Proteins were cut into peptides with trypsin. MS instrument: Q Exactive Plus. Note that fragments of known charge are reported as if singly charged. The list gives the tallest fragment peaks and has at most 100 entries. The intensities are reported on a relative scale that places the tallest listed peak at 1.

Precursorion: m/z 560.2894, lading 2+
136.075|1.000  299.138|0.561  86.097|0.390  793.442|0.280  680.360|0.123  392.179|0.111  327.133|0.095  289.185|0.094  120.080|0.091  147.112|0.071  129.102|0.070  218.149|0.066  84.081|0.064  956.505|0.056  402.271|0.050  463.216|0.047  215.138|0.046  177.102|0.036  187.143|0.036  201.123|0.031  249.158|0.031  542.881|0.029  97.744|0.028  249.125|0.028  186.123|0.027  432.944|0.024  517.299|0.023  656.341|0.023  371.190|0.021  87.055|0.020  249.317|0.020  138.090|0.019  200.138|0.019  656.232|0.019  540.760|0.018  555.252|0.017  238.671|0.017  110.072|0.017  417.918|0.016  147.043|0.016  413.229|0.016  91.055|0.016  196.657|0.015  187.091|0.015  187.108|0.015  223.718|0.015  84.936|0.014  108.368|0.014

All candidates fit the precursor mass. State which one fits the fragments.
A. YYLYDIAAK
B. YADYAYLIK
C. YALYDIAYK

Option A, YYLYDIAAK. Matching b and y ions: 9 for A, 2 for B and 2 for C.

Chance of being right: 99%
Peaks accounted for: 136.075 = immonium Y, 299.138 = a2, 86.097 = immonium L/I, 793.442 = y7, 680.360 = y6, 392.179 = int(LYD), 327.133 = b2, 289.185 = y3, 147.112 = y1, 129.102 = y1-18, 218.149 = y2, 84.081 = immonium K-17, 956.505 = y8, 402.271 = y4, 463.216 = int(YDIA), 201.123 = y2-17, 517.299 = y5, 371.190 = int(DIAA), 200.138 = y2-18